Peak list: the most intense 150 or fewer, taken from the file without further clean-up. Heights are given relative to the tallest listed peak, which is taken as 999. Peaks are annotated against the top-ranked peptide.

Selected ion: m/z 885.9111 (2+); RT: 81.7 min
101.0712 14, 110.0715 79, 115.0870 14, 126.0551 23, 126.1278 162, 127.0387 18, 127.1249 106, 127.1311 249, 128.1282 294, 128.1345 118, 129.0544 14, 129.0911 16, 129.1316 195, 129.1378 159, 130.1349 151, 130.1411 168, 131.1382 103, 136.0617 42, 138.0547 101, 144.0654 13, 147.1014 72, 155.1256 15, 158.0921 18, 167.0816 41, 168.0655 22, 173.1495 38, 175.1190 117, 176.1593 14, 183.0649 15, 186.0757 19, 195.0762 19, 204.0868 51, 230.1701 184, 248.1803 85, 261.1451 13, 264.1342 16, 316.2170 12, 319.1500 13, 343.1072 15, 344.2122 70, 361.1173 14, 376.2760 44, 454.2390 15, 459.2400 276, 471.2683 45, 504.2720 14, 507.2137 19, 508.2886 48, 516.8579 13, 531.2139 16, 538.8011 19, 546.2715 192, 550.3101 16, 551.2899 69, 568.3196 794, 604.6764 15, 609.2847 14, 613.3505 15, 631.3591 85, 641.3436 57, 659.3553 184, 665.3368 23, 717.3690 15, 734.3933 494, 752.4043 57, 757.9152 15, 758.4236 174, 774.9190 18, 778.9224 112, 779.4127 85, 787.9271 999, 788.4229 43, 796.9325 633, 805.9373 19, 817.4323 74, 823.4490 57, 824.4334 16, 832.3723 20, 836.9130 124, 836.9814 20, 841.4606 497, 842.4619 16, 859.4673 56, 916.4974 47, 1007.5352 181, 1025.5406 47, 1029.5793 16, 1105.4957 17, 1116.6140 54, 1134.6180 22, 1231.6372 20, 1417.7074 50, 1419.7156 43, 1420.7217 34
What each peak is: imm. Q 101.0712 | reporter ion 126.1278 | reporter ion 127.1249 | reporter ion 127.1311 | reporter ion 128.1282 | reporter ion 128.1345 | reporter ion 129.1316 | reporter ion 129.1378 | reporter ion 130.1349 | reporter ion 130.1411 | reporter ion 131.1382 | y1-NH3 158.0921 | y1 175.1190 | cleaved tag 230.1701 | a1 316.2170 | b1 344.2122 | y4-NH3 454.2390 | b2 459.2400 | y4 471.2683 | b3 546.2715 | y5-NH3 551.2899 | y5 568.3196 | a4 631.3591 | b4-H2O 641.3436 | b4 659.3553 | y7-H3PO4 734.3933 | b5 758.4236 | y7 832.3723 | precursor-H3PO4++ 836.9130 | b6-H3PO4 841.4606 | b6-H3PO4 M+1 842.4619
Sequences that fit: {"[TMT6plex]-NDSIVT[Phospho]PS[Phospho]PPQAR": "99%"}
Modified residues: a TMT 6/10/11-plex tag on the N-terminus, phosphorylation on T6 and phosphorylation on S8
Molecular formula: C66[13C]4H118N19[15N]O29P2
Calculated monoisotopic mass: 1769.7953 Da
Mass error: +6.9 ppm
Explained intensity: 58%
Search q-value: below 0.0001
Protein's organism: Mus musculus
Order not shown by the fragments: P7-S8, P10-A12

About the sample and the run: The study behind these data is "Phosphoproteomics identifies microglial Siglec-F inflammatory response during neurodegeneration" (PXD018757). Sampled organism(s): Mus musculus. Conditions of this sample: method: TMT labelled, phosphopeptide enrichment, LC-MS/MS. Proteins were subjected to digestion with trypsin. Fragmentation by HCD.